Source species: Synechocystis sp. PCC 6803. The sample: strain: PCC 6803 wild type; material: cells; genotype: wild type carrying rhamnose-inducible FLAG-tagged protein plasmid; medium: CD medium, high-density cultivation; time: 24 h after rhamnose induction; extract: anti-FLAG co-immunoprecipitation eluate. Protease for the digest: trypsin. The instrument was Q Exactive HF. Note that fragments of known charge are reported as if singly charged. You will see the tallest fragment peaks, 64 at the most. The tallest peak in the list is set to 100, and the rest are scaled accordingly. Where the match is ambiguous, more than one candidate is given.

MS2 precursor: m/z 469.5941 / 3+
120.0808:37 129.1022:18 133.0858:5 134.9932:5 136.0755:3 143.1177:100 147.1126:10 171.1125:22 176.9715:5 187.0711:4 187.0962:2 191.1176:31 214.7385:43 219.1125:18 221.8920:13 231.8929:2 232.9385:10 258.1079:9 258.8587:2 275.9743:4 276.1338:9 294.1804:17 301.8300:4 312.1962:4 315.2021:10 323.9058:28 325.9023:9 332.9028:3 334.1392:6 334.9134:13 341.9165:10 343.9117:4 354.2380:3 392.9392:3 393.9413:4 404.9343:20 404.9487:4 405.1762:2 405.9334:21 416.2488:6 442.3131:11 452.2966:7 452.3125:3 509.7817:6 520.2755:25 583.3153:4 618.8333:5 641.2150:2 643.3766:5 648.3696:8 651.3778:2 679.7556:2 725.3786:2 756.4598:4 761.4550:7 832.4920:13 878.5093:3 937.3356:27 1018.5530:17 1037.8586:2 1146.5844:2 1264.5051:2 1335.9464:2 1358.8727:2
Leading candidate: AVAFGEALKPEFK
Posterior probability: 0.99
Not ruled out: none
PTMs: none; Elemental formula: C67H103N15O18; Theoretical neutral mass: 1405.7606 Da; Mass error: -0.1 ppm; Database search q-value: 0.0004; Organism: Synechocystis sp.; Residues the ladder does not order: A1-V2, G5-E6, P10-E11
Fragment matches: {"147.11": "y1", "294.18": "y2", "520.28": "y4", "648.37": "y5", "761.46": "y6", "832.49": "y7", "1018.55": "y9", "509.78": "y9^2", "583.32": "y10^2", "618.83": "y11^2", "171.11": "b2", "129.10": "y1-H2O", "143.12": "a2", "258.11": "GEA internal", "276.13": "AFG internal", "334.14": "FGE internal", "405.18": "AFGE internal", "120.08": "imm(F)"}